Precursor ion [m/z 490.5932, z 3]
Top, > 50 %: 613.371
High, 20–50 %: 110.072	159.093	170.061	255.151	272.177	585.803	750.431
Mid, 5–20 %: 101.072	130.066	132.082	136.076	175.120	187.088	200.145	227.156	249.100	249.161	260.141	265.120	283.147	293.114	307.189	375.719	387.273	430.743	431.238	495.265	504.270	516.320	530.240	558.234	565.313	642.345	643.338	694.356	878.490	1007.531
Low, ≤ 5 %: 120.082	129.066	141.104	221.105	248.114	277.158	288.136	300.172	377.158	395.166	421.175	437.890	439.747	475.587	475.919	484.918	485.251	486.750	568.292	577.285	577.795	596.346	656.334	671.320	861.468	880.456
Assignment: WIYEQHPELVR, firm, 99%
Modified residues: none
Chemical formula: C69H100N18O18
Calculated mass: 1468.7463 Da
Precursor error: +7.8 ppm
Backbone bonds with an ion: 9 of 10
Observed mass: 1468.758 Da
Order not fixed by the main ion series: L9-V10
Peak identities: 101.072 -> imm Q, 110.072 -> imm H, 136.076 -> imm Y, 159.093 -> imm W, 175.120 -> y1, 249.161 -> internal IY-CO, 265.120 -> internal YE-CO, 272.177 -> a2, 277.158 -> internal IY, 293.114 -> internal YE, 300.172 -> b2, 307.189 -> y5 2+, 375.719 -> y6 2+, 387.273 -> y3, 421.175 -> internal YEQ, 430.743 -> y7-H2O 2+, 431.238 -> y7-NH3 2+, 439.747 -> y7 2+, 484.918 -> parent-NH3 3+, 485.251 -> parent-NH3 3+ isotope, 495.265 -> y8-H2O 2+, 504.270 -> y8 2+, 516.320 -> y4, 558.234 -> internal YEQH, 577.285 -> y9-NH3 2+, 585.803 -> y9 2+, 596.346 -> y5-NH3, 613.371 -> y5, 642.345 -> y10 2+, 750.431 -> y6, 861.468 -> y7-NH3, 878.490 -> y7, 1007.531 -> y8

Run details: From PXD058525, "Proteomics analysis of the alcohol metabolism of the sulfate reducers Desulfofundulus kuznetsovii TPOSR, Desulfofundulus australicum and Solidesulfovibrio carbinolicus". Sample details: material: cells; genotype: wild type; treatment: electron donor: ethanol; dose: 20 mM; medium: sulfate basal medium with cobalt and vitamin B12; time: mid-exponential phase. Proteolytic enzyme: trypsin. MS/MS on Orbitrap Exploris 480, fragmentation by HCD.